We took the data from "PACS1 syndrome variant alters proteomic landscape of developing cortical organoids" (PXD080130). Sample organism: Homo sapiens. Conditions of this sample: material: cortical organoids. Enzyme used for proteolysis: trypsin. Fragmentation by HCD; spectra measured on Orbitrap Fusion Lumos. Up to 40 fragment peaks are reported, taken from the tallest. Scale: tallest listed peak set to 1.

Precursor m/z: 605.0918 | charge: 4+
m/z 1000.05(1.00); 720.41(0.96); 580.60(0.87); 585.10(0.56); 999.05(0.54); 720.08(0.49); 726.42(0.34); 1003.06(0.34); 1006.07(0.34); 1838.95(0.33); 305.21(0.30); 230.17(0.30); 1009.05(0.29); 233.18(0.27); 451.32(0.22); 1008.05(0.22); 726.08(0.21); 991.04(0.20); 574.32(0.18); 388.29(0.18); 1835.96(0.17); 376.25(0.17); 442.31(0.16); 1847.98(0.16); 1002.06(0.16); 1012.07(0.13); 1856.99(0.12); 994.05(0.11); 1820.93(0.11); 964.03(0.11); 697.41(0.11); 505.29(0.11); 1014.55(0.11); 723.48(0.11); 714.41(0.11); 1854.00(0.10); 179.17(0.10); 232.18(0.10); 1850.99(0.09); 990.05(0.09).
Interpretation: (+304.21)-AES(+79.97)GK(+304.21)EEDK(+304.21)K(+304.21) - secure, 99%
Chemical formula: C77[13C]28H178N17[15N]8O35P | Precursor mass error: +1.0 ppm | Cleavages seen: 4 of 9 | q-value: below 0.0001 | Protein: Translocation protein SEC62 (SEC62, Q99442) | Residues: 115-124 | Residues whose order the peaks leave open: S3-D8
Matched peaks: cleaved tag (305.21); b1 (376.25); y2^2 (442.31); y1 (451.32); b2 (505.29); b3-98 (574.32); parent-98^4 (580.60)